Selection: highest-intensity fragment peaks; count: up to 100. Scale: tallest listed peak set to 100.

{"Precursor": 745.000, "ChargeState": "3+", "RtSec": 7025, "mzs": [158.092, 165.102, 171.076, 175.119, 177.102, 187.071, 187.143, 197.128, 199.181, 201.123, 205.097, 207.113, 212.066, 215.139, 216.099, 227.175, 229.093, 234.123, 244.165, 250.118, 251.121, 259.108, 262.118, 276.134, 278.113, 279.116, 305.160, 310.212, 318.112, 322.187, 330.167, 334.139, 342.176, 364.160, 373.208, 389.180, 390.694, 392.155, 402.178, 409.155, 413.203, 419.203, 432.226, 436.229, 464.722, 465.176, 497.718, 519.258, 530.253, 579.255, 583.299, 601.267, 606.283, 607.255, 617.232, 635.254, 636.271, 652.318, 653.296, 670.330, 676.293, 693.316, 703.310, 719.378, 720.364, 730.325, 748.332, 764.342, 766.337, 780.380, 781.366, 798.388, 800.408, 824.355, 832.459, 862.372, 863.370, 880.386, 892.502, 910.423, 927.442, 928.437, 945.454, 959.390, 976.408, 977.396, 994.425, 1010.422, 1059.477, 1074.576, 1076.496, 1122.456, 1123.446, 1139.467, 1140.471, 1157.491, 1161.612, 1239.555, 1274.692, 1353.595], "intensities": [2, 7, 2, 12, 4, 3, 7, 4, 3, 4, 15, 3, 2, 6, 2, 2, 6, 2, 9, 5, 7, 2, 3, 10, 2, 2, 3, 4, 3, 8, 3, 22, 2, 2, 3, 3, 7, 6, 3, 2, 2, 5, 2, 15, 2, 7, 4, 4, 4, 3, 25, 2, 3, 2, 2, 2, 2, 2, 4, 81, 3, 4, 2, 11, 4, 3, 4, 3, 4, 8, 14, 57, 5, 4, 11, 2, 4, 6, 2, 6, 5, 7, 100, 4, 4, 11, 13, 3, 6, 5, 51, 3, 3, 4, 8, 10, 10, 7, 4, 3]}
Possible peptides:
#1 FGEMSTLNNYMFQSFNFR, probability 99%
Bonds covered: 14 of 17
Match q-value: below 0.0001
Neutral mass: 2231.978 Da
Ions assigned: y7+ (945.454), y5+ (670.330), y6+ (798.388), y8+ (1076.496), y4+ (583.299), b3+ (334.139), b2+ (205.097), y3+ (436.229), y6-NH3+ (781.366), b9+ (994.425), y1+ (175.119), b9-NH3+ (977.396), internal FQ (276.134), b10+ (1157.491), y6-H2O+ (780.380), b10-NH3+ (1140.471), y2+ (322.187), y9+ (1239.555), y7-NH3+ (928.437), b4+ (465.176), internal MF-CO (251.121), y6-H2O++ (390.694), internal NN (229.093), internal NNY (392.155), b8+ (880.386), y8-NH3+ (1059.477), y3-NH3+ (419.203), y7-H2O+ (927.442), internal NY-CO (250.118), b7-H2O+ (748.332), a2+ (177.102), b7+ (766.337), b9-H2O+ (976.408), y5-NH3+ (653.296), internal GEM (318.112), y2-NH3+ (305.160), y10+ (1353.595), internal FN (262.118), internal GE (187.071), internal LNN (342.176), b8-H2O+ (862.372), y1-NH3+ (158.092), b6-H2O+ (635.254), internal QS (216.099), y7-NH3++ (464.722), y5-H2O+ (652.318), internal MF (279.116), internal FN-CO (234.123), internal NY (278.113), internal NYM (409.155)
Probable co-eluting peptide: LTLSELISLSGMPK [z=2] - b2+ (215.139), y2+ (244.165), y4+ (432.226), y5+ (519.258), y7+ (719.378), y8+ (832.459), y11+ (1161.612), y12+ (1274.692)

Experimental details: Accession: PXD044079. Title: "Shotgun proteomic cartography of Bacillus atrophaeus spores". The sample derives from Bacillus atrophaeus ATCC 9372. Conditions of this sample: strain: ATCC 9372; material: spores; extract: SDS-PAGE single band, trypsin digest. The sample was digested using trypsin. Instrument = Q Exactive HF.